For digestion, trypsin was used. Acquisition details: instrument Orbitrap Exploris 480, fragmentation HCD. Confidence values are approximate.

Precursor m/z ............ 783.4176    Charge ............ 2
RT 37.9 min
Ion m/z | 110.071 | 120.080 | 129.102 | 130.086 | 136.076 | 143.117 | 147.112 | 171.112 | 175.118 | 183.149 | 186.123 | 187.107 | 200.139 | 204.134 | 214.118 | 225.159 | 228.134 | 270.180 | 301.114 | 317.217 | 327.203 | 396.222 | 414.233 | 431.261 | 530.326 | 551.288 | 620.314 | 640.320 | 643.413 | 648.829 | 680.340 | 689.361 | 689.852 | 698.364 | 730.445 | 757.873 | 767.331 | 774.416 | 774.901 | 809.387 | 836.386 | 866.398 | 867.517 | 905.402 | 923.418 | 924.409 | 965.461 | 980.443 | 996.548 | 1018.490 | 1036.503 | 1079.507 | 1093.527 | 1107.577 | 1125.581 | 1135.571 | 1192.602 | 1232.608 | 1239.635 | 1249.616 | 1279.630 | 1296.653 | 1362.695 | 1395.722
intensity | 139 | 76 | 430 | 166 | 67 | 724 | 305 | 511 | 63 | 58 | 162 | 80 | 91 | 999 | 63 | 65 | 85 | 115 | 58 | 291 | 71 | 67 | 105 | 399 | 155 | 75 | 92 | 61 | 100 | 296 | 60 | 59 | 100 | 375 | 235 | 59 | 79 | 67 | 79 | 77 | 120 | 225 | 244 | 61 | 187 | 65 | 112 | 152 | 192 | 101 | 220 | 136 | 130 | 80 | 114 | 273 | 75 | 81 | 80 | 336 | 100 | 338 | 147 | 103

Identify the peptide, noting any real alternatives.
{"GIVGNEEHSLVNIGK": "almost certain, 99%"}

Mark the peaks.
147.112 [y1]; 204.134 [y2]; 317.217 [y3]; 431.261 [y4]; 530.326 [y5]; 643.413 [y6]; 730.445 [y7]; 996.548 [y9]; 1125.581 [y10]; 1239.635 [y11]; 620.314 [y11++]; 1296.653 [y12]; 648.829 [y12++]; 1395.722 [y13]; 698.364 [y13++]; 171.112 [b2]; 270.180 [b3]; 327.203 [b4]; 836.386 [b8]; 923.418 [b9]; 1036.503 [b10]; 1135.571 [b11]; 1249.616 [b12]; 1362.695 [b13]; 129.102 [y1-H2O]; 130.086 [y1-NH3]; 186.123 [y2-H2O]; 187.107 [y2-NH3]; 414.233 [y4-NH3]; 1107.577 [y10-H2O]; 1279.630 [y12-NH3]; 640.320 [y12-NH3++]; 689.361 [y13-H2O++]; 689.852 [y13-NH3++]; 905.402 [b9-H2O]; 1018.490 [b10-H2O]; 143.117 [a2]; 774.416 [p-H2O++]; 774.901 [p-NH3++]; 200.139 [internal-NI-CO]; 214.118 [internal-VN]; 228.134 [internal-NI]; 301.114 [internal-GNE]; 110.071 [Imm-H]

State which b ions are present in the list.
b2, b3, b4, b8, b9, b10, b11, b12 and b13.